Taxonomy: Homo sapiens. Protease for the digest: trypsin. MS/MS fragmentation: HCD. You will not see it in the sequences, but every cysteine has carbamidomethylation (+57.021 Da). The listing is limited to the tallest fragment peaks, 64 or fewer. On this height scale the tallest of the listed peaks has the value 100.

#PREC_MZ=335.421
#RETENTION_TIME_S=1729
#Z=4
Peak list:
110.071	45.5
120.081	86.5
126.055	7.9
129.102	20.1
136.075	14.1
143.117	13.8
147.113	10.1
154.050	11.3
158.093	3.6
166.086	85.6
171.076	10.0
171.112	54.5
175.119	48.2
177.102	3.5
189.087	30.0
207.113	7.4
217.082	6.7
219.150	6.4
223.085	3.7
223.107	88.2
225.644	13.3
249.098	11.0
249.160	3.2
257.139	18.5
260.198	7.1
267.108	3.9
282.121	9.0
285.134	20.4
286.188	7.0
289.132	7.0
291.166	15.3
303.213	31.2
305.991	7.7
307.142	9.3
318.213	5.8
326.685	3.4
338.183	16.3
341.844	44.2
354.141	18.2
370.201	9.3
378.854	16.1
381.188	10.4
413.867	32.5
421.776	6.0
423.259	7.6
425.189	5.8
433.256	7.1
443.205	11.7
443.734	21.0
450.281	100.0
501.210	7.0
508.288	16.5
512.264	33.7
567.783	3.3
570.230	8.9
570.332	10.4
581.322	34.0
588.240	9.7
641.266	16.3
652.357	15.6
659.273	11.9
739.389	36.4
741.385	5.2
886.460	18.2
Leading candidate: VSEHFSAMFKR, probability 0.99
Modified residues: none
Elemental formula: C60H91N17O16S
Explained intensity: 58%
Protein match: Tubulin beta-1 chain (TUBB1, Q9H4B7)
Organism: Homo sapiens
Residues whose order the peaks leave open: S2-E3
Identified fragments:
y3	450.281
immonium F	120.081
y1	175.119
immonium H	110.071
y8 3+	341.844
y6	739.389
y4	581.322
y8 2+	512.264
y10 3+	413.867
y2	303.213
internal-SE-CO	189.087
y7 2+	443.734
internal-HF	285.134
internal-HF-CO	257.139
y7	886.460
internal-SEH	354.141
y5	652.357
y4 2+	291.166
y3 2+	225.644
internal-HFSA	443.205
internal-EH-H2O	249.098
y6 2+	370.201
y3-NH3	433.256
y2-NH3	286.188
internal-SEHF	501.210
internal-SE	217.082
internal-EH	267.108
y1-NH3	158.093
y5 2+	326.685
y9-H2O 2+	567.783